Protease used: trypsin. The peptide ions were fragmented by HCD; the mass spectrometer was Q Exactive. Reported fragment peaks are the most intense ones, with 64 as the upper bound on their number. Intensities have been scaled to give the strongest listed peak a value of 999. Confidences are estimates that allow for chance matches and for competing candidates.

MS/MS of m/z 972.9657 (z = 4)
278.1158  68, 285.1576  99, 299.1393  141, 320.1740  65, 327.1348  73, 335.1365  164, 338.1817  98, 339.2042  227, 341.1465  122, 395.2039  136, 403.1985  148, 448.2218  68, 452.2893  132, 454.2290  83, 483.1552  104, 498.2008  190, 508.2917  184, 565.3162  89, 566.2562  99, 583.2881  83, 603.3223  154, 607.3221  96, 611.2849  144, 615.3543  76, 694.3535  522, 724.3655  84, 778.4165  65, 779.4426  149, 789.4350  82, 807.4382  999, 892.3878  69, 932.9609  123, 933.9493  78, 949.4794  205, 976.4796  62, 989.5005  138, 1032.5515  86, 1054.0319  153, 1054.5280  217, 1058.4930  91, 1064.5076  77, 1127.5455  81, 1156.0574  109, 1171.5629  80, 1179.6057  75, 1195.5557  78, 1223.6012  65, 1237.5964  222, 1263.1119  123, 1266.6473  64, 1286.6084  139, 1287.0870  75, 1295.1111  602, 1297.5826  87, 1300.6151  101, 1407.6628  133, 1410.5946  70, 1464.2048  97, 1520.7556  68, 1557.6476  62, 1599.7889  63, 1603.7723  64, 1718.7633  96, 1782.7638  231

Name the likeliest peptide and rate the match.
- LSHGLGEIPQFSWFHQIEM[Oxidation]GYDPQLIYYNGIGY - 0.99

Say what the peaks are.
  278.1158 int YN
  285.1576 int NGI
  299.1393 int YY-CO
  320.1740 b3-H2O
  327.1348 int YY
  335.1365 int YNG
  338.1817 b3
  339.2042 int IPQ
  341.1465 int DPQ
  395.2039 b4
  448.2218 int YNGI
  452.2893 int PQLI
  454.2290 int DPQL
  483.1552 int M[Oxidation]GYD
  498.2008 int YYNG
  508.2917 b5
  565.3162 b6
  615.3543 int PQLIY
  694.3535 b7
  778.4165 int PQLIYY
  779.4426 a8
  789.4350 b8-H2O
  807.4382 b8
  932.9609 b16^2
  976.4796 b25^3
  989.5005 b17^2
  1032.5515 b10
  1054.0319 b18^2
  1054.5280 b18^2 13C
  1127.5455 b19^2
  1156.0574 b20^2
  1179.6057 b11
  1237.5964 b21^2
  1266.6473 b12
  1286.6084 b22-NH3^2
  1295.1111 b22^2
  1407.6628 b24^2
  1464.2048 b25^2
  1520.7556 b26^2
  1599.7889 b14